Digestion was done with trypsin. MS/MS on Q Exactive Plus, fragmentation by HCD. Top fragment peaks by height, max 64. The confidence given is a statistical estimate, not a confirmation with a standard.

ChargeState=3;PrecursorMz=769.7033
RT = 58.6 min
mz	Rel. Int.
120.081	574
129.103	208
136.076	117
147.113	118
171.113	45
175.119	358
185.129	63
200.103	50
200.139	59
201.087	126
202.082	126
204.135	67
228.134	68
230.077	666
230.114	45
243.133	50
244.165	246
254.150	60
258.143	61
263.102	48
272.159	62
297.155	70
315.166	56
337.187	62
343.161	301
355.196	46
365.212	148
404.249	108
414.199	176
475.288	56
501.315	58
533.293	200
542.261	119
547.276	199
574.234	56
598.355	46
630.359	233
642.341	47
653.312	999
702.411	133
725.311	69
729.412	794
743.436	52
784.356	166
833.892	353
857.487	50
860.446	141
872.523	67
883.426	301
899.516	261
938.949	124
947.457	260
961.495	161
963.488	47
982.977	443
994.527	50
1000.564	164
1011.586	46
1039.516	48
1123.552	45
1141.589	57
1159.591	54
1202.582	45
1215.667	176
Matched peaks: y1 +R = 175.12; y10++ = 547.28; y12++ +PD = 653.31; y14++ +FD = 784.36; y15++ +V = 833.89; y16++ +V = 883.43; y17++ +Q = 947.46; y18++ +A = 982.98; y19++ +L = 1039.52; b2 +(cam)-DG = 230.08; b3 +L = 343.16; b4 +A = 414.20; b5 +Q = 542.26; y17-NH3++ = 938.95; a2 = 202.08; a3 = 315.17; int GL = 171.11; int LA = 185.13; int AQ = 200.10; int QV-CO = 200.14; int AE = 201.09; int QV = 228.13; int FD = 263.10; Imm-F = 120.08
First choice: (cam)-DGLAQVVFDPDRAESFAAADR
Confidence in the match: doubtful
Alternatives: D(cam)GLAQVVFDPDRAESFAAADR, doubtful
The site of the modification is ambiguous.